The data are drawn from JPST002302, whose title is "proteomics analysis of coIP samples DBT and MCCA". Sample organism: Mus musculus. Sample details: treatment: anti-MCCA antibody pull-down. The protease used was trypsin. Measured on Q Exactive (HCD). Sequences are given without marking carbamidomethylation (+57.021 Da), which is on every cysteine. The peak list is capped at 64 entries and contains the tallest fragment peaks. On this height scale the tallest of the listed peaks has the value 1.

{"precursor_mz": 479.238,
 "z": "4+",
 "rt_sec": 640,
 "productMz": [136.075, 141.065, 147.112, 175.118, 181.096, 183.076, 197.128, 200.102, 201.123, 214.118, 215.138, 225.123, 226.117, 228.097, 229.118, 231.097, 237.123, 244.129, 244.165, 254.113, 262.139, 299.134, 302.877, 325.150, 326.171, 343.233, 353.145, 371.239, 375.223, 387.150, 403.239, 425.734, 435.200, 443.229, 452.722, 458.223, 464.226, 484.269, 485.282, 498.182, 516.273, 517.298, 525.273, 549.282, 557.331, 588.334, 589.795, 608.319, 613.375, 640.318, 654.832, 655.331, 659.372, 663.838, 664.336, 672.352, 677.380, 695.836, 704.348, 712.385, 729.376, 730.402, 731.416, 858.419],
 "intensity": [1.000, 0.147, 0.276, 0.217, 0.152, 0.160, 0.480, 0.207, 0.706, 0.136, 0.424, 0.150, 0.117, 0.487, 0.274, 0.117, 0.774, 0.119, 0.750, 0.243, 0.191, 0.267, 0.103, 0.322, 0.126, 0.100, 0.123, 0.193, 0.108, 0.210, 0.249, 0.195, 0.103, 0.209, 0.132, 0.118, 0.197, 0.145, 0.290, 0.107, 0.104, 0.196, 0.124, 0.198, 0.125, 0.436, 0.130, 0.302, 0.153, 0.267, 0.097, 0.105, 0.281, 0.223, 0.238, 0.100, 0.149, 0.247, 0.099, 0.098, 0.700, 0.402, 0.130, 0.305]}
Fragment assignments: 136.075: immonium Y, 175.118: y1+, 215.138: a2+, 225.123: b2-H2O+, 326.171: b3-H2O+, 371.239: y3-CH4SO+, 403.239: y6++, 485.282: y4-CH4SO+, 516.273: y8-H2O++, 525.273: y8++, 549.282: y4+, 589.795: y9++, 608.319: y10-CH4SO++, 613.375: y5-CH4SO+, 640.318: y10++, 672.352: y11-CH4SO++, 677.380: y5+, 695.836: y11-NH3++, 704.348: y11++
Top hit: ELTYQTEEDKKNLM[Oxidation]R
How sure: firm
Close rivals: -
PTMs: oxidation on M14
Theoretical neutral mass: 1912.9200 Da
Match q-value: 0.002
Taxon: Mus musculus
Neutral mass: 1912.923 Da
Order taken from the database: E1-Y4, E8-D9, N12-M14